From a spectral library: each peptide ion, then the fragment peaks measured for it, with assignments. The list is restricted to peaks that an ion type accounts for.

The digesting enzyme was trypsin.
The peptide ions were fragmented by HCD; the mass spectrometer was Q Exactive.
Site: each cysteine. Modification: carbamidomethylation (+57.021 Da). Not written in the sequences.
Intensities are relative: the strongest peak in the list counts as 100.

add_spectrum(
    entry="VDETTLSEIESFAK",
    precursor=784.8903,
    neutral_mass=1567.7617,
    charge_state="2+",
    msms=[(120.081,19,"imm(F)"),(129.102,20,"y_1-H2O"),(130.086,9,"y_1-NH3"),(147.113,17,"y_1"),(185.092,16,"internal TT-H2O"),(187.108,31,"a_2"),(187.144,9,"internal TL-CO"),(197.129,5,"internal TL-H2O"),(200.139,5,"y_2-H2O"),(201.123,8,"y_2-NH3"),(203.103,9,"internal TT"),(213.087,14,"internal ET-H2O"),(215.103,77,"b_2"),(215.139,11,"internal TL"),(217.082,16,"internal SE"),(218.150,21,"y_2"),(231.098,8,"internal ET"),(243.134,8,"internal EI"),(245.077,38,"internal DE"),(312.155,8,"internal LSE-H2O"),(316.150,7,"a_3"),(328.114,20,"internal DET-H2O"),(330.166,12,"internal LSE"),(344.145,25,"b_3"),(346.123,17,"internal DET"),(365.218,18,"y_3"),(427.183,10,"b_4-H2O"),(445.193,9,"b_4"),(452.250,40,"y_4"),(459.206,6,"internal SEIE"),(528.230,16,"b_5-H2O"),(546.242,6,"b_5"),(581.293,26,"y_5"),(641.313,5,"b_6-H2O"),(694.377,26,"y_6"),(805.410,5,"y_7-H2O"),(823.419,22,"y_7"),(892.439,6,"y_8-H2O"),(910.452,100,"y_8"),(1023.535,55,"y_9"),(1106.578,5,"y_10-H2O"),(1124.584,44,"y_10"),(1225.632,25,"y_11"),(1354.674,7,"y_12"),(1469.701,9,"y_13")]
)
Match probability: 0.99

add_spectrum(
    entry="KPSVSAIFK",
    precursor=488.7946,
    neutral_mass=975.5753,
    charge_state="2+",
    msms=[(70.066,17,"imm(P)"),(72.081,22,"imm(V)"),(84.081,100,"imm(K-NH3)"),(86.097,28,"imm(L/I)"),(101.107,10,"a_1"),(120.081,23,"imm(F)"),(129.102,39,"y_1-H2O"),(130.086,15,"y_1-NH3"),(147.112,19,"y_1"),(157.097,4,"internal PS-CO"),(159.076,2,"internal SA"),(167.081,2,"internal PS-H2O"),(185.092,5,"internal PS"),(187.107,2,"internal SV"),(209.127,3,"b_2-NH3"),(226.154,7,"b_2"),(266.149,4,"internal PSV-H2O"),(276.170,2,"y_2-H2O"),(284.160,2,"internal PSV"),(294.180,11,"y_2"),(345.175,2,"internal SVSA"),(407.265,2,"y_3"),(424.746,9,"y_8++"),(442.228,5,"internal PSVSA"),(479.789,3,"prec-H2O++"),(480.282,5,"prec-NH3++"),(555.312,4,"internal PSVSAI"),(565.334,3,"y_5"),(570.321,3,"b_6"),(655.410,2,"a_7"),(664.401,2,"y_6"),(683.408,5,"b_7"),(751.432,8,"y_7"),(830.474,2,"b_8"),(848.485,14,"y_8")]
)
Match probability: 0.99